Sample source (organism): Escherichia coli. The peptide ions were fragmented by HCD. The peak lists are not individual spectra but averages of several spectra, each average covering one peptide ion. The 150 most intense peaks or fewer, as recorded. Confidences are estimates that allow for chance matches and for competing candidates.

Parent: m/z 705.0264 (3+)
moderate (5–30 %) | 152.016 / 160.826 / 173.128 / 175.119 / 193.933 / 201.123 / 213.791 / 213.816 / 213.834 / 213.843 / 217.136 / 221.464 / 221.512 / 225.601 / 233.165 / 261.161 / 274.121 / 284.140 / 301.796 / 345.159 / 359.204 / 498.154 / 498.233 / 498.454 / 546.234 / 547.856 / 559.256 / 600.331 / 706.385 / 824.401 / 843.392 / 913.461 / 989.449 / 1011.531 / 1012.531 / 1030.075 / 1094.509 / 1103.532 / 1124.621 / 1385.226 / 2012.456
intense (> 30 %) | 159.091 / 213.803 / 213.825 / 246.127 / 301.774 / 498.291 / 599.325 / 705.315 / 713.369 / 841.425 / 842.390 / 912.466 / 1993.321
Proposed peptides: {"C(+57.02)IAVDPWFIVAQNPQQAR": 0.99}
PTMs: carbamidomethylation on C1
Chemical formula: C95H145N27O26S
Intensity explained: 45%
Backbone bonds with an ion: 11 of 17
Protein: UDP-N-acetyl-D-mannosamine dehydrogenase (wecC, P27829)
Assigned peaks:
175.119,y1+
599.325,y5+
713.369,y6+
841.425,y7+
912.466,y8+
1011.531,y9+
1124.621,y10+
274.121,b2+
345.159,b3+
559.256,b5+
842.390,b7+
989.449,b8+
246.127,a2+
233.165,int(FI-CO)
261.161,int(FI)
284.140,int(PW)
498.233,int(VDPW)
546.234,int(DPWF)
159.091,W immonium
600.331,y5+ isotope
843.392,b7+ isotope
913.461,y8+ isotope